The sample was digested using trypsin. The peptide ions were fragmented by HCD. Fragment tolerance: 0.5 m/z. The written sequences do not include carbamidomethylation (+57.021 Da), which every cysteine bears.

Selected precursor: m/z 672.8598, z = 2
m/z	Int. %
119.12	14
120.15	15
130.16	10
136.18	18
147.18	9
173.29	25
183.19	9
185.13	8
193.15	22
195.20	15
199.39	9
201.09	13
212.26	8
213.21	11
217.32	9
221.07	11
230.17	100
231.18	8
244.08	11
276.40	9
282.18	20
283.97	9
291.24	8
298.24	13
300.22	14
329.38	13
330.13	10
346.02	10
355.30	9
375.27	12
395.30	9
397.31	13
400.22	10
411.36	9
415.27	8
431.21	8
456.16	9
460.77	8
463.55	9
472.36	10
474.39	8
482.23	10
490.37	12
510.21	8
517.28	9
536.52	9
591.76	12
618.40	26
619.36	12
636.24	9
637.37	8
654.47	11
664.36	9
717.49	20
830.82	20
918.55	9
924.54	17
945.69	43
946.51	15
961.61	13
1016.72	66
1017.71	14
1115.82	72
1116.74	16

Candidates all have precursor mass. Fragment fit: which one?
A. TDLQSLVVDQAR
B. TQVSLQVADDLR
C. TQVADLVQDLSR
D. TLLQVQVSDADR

(C)
Matches (b and y ions) = 2 for A, 4 for B, 12 for C and 3 for D.

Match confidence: 99%
What each peak is: 212.26 b2-H2O | 213.21 b2-NH3 | 230.17 b2 | 329.38 b3 | 375.27 y3 | 400.22 b4 | 490.37 y4 | 618.40 y5 | 619.36 y5 isotope | 717.49 y6 | 830.82 y7 | 945.69 y8 | 946.51 y8 isotope | 1016.72 y9 | 1017.71 y9 isotope | 1115.82 y10 | 1116.74 y10 isotope